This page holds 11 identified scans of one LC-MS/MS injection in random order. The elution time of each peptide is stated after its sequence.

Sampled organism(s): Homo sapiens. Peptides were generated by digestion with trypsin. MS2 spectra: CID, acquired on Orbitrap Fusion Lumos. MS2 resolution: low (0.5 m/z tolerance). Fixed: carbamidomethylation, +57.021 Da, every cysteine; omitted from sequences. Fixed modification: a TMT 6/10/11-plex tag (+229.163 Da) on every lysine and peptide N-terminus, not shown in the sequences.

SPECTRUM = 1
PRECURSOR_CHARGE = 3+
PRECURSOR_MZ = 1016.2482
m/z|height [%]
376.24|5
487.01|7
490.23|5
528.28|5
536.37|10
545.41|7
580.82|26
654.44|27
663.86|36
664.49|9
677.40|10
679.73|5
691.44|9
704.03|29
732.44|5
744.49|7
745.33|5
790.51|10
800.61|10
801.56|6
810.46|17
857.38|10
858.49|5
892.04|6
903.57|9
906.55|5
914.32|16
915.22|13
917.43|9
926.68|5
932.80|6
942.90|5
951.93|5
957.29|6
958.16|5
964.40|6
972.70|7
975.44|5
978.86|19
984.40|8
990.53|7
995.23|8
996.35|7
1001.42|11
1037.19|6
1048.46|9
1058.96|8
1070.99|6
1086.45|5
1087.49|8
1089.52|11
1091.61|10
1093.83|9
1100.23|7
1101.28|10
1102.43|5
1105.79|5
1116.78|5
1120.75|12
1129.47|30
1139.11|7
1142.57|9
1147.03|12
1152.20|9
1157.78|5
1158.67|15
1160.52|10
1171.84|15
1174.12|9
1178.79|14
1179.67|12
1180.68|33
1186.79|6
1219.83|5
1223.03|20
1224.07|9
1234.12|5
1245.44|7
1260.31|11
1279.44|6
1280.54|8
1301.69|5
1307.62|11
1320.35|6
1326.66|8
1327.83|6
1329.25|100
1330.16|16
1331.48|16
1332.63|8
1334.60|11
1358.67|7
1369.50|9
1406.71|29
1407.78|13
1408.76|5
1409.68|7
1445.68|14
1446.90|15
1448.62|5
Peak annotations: {"1129.47": "y15^2+", "1223.03": "b17^2+", "978.86": "b13^2+", "914.32": "b12^2+", "1178.79": "y16^2+", "1334.60": "y9", "1260.31": "y17^2+", "790.51": "b5", "1091.61": "y7", "800.61": "b10^2+", "857.38": "b11^2+", "691.44": "b4", "1093.83": "b15^2+", "990.53": "y6", "1279.44": "b18^2+", "376.24": "y1", "732.44": "y4", "528.28": "b3", "490.23": "y2"}
ID: AQVYVPLKELLNETEEEINK
Confidence: firm
Other possibilities: none in contention
Eluted at 153.6 min

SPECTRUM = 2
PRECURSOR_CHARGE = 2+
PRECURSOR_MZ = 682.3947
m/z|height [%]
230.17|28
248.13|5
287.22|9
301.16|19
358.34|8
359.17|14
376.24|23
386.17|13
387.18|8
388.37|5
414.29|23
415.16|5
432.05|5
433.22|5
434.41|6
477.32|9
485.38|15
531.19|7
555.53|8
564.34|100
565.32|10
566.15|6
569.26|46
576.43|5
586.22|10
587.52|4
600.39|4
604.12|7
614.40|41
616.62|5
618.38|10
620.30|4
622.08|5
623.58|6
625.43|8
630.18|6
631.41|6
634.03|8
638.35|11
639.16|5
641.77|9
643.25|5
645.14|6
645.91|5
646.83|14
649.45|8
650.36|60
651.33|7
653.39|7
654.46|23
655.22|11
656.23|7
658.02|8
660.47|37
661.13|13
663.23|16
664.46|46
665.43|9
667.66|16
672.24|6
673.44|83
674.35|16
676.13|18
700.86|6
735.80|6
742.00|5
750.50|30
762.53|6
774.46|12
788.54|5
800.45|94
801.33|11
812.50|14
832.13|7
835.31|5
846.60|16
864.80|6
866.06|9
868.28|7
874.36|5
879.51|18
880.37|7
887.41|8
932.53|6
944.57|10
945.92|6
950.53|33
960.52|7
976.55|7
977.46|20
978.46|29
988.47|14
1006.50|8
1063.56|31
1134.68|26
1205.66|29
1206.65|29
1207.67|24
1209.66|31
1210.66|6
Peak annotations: {"564.34": "y3", "800.45": "b6", "673.44": "prec-H2O^2+", "614.40": "b4", "950.53": "y7", "1063.56": "y8", "750.50": "y5", "414.29": "b2", "376.24": "y1", "301.16": "b1", "879.51": "y6", "485.38": "b3", "988.47": "b8", "801.33": "b6 isotope", "565.32": "y3 isotope", "477.32": "y2", "358.34": "y1-H2O", "887.41": "b7", "960.52": "a8", "880.37": "y6 isotope", "932.53": "y7-H2O", "415.16": "b2 isotope"}
ID: ALAEADSTK
Confidence: firm
Other possibilities: none in contention
Eluted at 40.4 min

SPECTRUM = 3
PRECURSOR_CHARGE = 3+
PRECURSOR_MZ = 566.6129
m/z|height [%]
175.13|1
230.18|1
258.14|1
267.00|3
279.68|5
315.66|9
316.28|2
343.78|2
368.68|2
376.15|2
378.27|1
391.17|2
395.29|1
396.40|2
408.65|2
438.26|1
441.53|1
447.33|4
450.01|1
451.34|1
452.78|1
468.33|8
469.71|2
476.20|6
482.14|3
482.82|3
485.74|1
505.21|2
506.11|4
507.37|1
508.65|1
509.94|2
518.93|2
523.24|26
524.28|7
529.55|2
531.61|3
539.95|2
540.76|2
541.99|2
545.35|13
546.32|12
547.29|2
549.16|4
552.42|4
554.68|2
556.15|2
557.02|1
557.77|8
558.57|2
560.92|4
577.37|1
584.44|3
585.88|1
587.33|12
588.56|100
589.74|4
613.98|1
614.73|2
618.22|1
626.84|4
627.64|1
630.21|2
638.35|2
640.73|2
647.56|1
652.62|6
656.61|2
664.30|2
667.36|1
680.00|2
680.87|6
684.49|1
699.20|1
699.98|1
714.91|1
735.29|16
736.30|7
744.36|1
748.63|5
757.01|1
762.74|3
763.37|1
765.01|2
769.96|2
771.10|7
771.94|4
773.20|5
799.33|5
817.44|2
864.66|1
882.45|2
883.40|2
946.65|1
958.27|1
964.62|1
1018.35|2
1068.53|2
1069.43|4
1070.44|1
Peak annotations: {"588.56": "b7^2+", "523.24": "y4", "735.29": "y6", "315.66": "b3^2+", "524.28": "y4 isotope", "736.30": "y6 isotope", "680.87": "b9^2+", "652.62": "b8^2+", "799.33": "b4-NH3"}
ID: ERDWFPDQGYR
Confidence: firm
Other possibilities: none in contention
Eluted at 60.2 min

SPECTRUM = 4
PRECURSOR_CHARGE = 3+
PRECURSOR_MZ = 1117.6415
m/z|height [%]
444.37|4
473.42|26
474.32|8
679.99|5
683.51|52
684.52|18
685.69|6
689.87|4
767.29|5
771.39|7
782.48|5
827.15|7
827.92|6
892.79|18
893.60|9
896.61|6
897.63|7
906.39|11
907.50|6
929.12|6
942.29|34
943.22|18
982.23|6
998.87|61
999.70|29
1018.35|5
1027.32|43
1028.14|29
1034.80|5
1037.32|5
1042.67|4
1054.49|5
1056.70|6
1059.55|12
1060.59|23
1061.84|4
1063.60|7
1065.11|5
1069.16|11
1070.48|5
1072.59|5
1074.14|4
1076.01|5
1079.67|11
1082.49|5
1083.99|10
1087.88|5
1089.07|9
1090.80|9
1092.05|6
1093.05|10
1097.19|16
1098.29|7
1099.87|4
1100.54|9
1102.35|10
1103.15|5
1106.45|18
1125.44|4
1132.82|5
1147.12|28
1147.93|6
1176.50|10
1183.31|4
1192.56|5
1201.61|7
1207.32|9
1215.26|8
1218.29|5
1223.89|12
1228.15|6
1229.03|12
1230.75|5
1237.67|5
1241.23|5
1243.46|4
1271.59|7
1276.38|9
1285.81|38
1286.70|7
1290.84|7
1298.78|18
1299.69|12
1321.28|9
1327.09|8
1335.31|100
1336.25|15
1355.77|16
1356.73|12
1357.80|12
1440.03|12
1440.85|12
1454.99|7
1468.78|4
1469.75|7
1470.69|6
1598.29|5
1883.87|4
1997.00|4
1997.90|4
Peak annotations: {"998.87": "b13^2+", "683.51": "y4", "1027.32": "b14^2+", "942.29": "b12^2+", "1147.12": "b17^2+", "473.42": "y2", "892.79": "b11^2+", "1298.78": "y10", "684.52": "y4 isotope", "1355.77": "y11", "1299.69": "y10 isotope", "1356.73": "y11 isotope", "1059.55": "y7", "1440.03": "b22^2+", "906.39": "b6", "1102.35": "b16-H2O^2+", "1276.38": "b19-H2O^2+", "474.32": "y2 isotope", "1201.61": "y9", "827.15": "b10^2+", "1228.15": "b18^2+", "896.61": "y6", "907.50": "b6 isotope", "782.48": "y5", "1468.78": "y12", "444.37": "b2", "1042.67": "y7-NH3"}
ID: TIPYSDKLFEMVLGPAAYNVPLPK
Confidence: firm
Other possibilities: none in contention
Eluted at 159.1 min

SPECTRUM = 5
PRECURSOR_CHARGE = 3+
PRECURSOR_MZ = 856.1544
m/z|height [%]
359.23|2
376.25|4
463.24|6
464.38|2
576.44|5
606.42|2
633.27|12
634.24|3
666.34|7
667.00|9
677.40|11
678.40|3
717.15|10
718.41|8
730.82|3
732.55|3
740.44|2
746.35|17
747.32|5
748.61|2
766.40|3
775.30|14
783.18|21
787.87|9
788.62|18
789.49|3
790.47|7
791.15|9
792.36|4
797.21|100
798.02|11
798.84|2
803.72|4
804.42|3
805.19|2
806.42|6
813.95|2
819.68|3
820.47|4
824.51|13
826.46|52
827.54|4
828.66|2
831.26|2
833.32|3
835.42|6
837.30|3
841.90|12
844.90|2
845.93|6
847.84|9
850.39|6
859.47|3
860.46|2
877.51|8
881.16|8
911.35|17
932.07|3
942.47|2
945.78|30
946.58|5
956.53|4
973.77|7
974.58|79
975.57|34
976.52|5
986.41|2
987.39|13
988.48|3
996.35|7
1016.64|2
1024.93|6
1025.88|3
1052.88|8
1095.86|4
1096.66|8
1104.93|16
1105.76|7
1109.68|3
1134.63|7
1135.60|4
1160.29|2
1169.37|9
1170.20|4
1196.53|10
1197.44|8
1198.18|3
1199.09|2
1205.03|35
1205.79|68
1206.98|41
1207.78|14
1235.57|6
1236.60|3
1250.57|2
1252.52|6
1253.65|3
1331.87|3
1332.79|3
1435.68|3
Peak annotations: {"797.21": "b9^2+", "974.58": "y7", "975.57": "y7 isotope", "945.78": "b12^2+", "911.35": "y12^2+", "746.35": "b4", "1104.93": "y15^2+", "633.27": "b3", "677.40": "y4", "717.15": "y9^2+", "787.87": "b9-H2O^2+", "877.51": "y6", "1134.63": "b7", "790.47": "y10^2+", "806.42": "y5", "463.24": "y2", "1235.57": "b8", "747.32": "b4 isotope", "576.44": "y3", "1135.60": "b7 isotope", "956.53": "y7-H2O", "376.25": "y1", "1236.60": "b8 isotope", "1331.87": "y8", "678.40": "y4 isotope", "634.24": "b3 isotope", "1332.79": "y8 isotope", "464.38": "y2 isotope"}
ID: ECNIIQFTKPAETLSK
Confidence: firm
Other possibilities: none in contention
Eluted at 97.2 min

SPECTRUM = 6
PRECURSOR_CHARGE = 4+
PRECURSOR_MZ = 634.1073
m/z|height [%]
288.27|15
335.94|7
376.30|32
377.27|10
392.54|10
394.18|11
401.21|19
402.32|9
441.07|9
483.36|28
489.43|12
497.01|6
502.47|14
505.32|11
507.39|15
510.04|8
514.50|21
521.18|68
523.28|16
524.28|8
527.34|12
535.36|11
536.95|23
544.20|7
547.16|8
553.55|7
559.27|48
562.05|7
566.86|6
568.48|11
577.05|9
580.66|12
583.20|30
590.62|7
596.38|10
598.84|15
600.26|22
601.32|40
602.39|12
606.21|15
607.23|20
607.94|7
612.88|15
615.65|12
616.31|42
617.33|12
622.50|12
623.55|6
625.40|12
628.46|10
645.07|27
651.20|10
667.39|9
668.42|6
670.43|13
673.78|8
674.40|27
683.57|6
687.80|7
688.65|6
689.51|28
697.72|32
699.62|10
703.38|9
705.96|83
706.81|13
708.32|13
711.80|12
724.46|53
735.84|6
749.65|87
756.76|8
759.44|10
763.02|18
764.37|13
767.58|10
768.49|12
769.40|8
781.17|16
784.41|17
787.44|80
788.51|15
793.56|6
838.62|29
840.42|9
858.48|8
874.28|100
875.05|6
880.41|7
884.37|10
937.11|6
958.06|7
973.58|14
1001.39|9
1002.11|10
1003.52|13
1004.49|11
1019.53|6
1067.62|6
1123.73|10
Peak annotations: {"874.28": "b11^2+", "787.44": "y6", "724.46": "b8^2+", "559.27": "a1", "601.32": "y5", "838.62": "b10^2+", "536.95": "b5^2+", "514.50": "y4", "401.21": "y3", "781.17": "b9^2+", "288.27": "y2", "973.58": "y8", "602.39": "y5 isotope", "1123.73": "b15^2+", "840.42": "y7-H2O", "858.48": "y7", "958.06": "b12-H2O^2+"}
ID: KLEENPYDLDAWSILIR
Confidence: firm
Other possibilities: none in contention
Eluted at 135.7 min

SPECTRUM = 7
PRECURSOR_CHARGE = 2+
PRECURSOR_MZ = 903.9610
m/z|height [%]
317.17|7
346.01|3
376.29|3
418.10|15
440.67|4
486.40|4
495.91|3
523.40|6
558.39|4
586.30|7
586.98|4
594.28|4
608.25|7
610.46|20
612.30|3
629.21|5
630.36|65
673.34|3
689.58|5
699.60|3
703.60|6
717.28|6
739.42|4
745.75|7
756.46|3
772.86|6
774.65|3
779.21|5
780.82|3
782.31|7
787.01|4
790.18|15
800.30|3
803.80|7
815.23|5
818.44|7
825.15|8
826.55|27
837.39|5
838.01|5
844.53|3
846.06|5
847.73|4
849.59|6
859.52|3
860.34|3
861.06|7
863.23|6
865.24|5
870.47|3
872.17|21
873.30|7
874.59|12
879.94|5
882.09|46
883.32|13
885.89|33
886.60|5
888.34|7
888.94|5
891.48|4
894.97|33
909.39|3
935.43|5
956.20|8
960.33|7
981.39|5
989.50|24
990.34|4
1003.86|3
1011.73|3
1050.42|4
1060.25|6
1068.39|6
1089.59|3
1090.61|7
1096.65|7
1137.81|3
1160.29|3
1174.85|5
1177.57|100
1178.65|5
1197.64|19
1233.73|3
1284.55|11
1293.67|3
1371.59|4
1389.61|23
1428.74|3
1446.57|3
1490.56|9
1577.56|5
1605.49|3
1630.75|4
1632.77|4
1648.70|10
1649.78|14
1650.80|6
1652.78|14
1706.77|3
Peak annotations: {"1177.57": "y8", "630.36": "b4", "894.97": "prec-H2O^2+", "826.55": "y5", "989.50": "y6", "1389.61": "y10", "610.46": "y3", "1197.64": "b9", "418.10": "b2", "1284.55": "b10", "1490.56": "y11", "317.17": "b1", "818.44": "b6", "1090.61": "y7", "717.28": "b5", "523.40": "y2", "1068.39": "b8", "981.39": "b7", "1178.65": "y8 isotope", "1371.59": "y10-H2O", "1050.42": "b8-H2O", "739.42": "y4", "990.34": "y6 isotope", "800.30": "b6-H2O", "612.30": "b4-H2O", "376.29": "y1"}
ID: STPDSTYSESFK
Confidence: firm
Other possibilities: none in contention
Eluted at 55.2 min

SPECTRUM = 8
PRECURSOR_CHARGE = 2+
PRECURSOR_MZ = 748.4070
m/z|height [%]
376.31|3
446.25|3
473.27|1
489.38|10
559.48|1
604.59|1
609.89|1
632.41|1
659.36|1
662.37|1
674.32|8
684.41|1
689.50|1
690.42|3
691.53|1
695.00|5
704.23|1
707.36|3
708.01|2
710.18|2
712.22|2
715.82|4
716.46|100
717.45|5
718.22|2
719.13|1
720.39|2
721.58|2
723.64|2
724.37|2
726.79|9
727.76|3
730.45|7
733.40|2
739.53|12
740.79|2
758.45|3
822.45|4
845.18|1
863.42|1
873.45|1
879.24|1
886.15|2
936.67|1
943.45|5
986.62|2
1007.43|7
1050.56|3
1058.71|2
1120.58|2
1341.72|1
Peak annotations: {"739.53": "prec-H2O^2+", "489.38": "y2", "674.32": "b4", "1007.43": "b7", "822.45": "y5", "446.25": "b2", "1050.56": "y7", "376.31": "y1", "1120.58": "b8"}
ID: TDLDAM(ox)DIK
Confidence: firm
Other possibilities: none in contention
Eluted at 59.6 min

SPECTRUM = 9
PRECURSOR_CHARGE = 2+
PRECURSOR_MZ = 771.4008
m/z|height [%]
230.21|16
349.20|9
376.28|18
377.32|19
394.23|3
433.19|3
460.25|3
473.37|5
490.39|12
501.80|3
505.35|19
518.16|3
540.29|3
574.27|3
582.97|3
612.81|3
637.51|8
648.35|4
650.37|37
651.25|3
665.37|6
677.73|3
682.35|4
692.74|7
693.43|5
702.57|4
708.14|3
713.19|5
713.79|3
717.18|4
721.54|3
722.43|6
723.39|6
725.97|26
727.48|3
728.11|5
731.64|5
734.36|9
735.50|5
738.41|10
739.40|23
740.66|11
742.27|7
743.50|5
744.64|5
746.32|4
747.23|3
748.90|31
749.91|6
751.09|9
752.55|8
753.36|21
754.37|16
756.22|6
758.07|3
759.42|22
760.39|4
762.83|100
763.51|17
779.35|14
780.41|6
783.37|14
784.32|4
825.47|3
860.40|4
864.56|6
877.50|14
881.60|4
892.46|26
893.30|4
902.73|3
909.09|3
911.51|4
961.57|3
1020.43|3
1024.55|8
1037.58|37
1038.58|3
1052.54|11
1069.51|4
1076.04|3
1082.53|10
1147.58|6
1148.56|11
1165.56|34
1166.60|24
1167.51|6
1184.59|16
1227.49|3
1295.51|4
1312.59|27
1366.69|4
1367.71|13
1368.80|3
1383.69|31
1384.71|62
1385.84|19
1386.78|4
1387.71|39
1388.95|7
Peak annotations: {"762.83": "prec-H2O^2+", "650.37": "y3", "1037.58": "y6", "1165.56": "y7", "892.46": "b5", "377.32": "b1", "505.35": "b2", "376.28": "y1", "763.51": "y4", "877.50": "y5", "779.35": "b4", "490.39": "y2", "1148.56": "b7-H2O or y7-NH3", "1052.54": "b6", "349.20": "a1", "1024.55": "a6", "1147.58": "y7-H2O", "665.37": "b3", "780.41": "b4 isotope", "473.37": "y2-NH3", "648.35": "b3-NH3", "893.30": "b5 isotope", "1038.58": "y6 isotope", "651.25": "y3 isotope"}
ID: FQCNLCNK
Confidence: firm
Other possibilities: none in contention
Eluted at 56.2 min

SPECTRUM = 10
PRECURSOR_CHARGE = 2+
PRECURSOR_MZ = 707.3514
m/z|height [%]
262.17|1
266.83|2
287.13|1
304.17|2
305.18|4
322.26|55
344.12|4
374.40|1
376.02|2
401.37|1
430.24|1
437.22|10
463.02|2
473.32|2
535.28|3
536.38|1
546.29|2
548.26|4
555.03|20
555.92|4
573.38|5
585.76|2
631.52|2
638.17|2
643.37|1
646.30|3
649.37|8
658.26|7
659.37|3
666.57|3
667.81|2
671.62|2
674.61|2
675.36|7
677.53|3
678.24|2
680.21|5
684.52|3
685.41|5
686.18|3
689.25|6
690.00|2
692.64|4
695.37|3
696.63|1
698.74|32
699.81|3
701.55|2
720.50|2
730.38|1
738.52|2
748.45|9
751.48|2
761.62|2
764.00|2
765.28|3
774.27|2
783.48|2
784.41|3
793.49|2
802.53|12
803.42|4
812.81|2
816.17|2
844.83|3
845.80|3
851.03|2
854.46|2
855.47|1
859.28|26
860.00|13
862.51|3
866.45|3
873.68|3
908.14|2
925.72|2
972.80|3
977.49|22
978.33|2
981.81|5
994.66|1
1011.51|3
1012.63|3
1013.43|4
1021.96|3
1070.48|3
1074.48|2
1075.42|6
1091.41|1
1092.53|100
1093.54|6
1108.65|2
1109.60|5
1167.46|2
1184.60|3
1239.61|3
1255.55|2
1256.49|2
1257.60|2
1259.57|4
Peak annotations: {"1092.53": "b8", "322.26": "y2", "698.74": "prec-H2O^2+", "977.49": "b7", "437.22": "y3", "748.45": "b5", "649.37": "b4", "1093.54": "b8 isotope", "1075.42": "b8-NH3", "305.18": "y2-NH3", "548.26": "b3", "1013.43": "y8", "765.28": "y6", "535.28": "y4-NH3", "1239.61": "b9", "866.45": "y7", "1070.48": "y9", "862.51": "b6", "1074.48": "b8-H2O", "978.33": "b7 isotope", "536.38": "y4-NH3 isotope"}
ID: NGFTVNDDFR
Confidence: firm
Other possibilities: none in contention
Eluted at 62.8 min

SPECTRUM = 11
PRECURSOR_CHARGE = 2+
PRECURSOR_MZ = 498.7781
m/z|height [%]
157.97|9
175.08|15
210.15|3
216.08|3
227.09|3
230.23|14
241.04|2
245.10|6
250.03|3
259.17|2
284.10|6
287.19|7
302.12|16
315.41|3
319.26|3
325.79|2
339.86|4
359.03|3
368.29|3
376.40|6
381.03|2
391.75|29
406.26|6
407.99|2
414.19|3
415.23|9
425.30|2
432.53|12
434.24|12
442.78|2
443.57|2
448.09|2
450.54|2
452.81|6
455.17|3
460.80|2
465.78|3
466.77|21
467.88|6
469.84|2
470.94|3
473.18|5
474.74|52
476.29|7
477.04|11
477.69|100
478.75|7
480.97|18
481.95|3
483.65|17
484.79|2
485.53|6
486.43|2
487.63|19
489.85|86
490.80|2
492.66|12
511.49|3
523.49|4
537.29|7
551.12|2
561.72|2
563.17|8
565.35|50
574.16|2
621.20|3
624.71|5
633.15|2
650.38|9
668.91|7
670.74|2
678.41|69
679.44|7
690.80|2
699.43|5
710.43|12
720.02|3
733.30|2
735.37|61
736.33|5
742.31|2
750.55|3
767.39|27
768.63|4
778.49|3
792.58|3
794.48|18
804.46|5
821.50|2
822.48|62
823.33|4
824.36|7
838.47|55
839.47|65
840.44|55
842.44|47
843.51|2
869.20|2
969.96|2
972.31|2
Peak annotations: {"489.85": "prec-H2O^2+", "678.41": "b4", "822.48": "b6", "735.37": "b5", "565.35": "b3", "794.48": "a6", "302.12": "y3-NH3", "175.08": "y1", "434.24": "b2", "710.43": "y6", "650.38": "a4", "415.23": "y4-NH3", "537.29": "a3", "287.19": "b1", "679.44": "b4 isotope", "406.26": "a2", "804.46": "b6-H2O", "736.33": "b5 isotope", "823.33": "b6 isotope", "319.26": "y3", "259.17": "a1"}
ID: GFMLGSR
Confidence: firm
Other possibilities: none in contention
Eluted at 58.1 min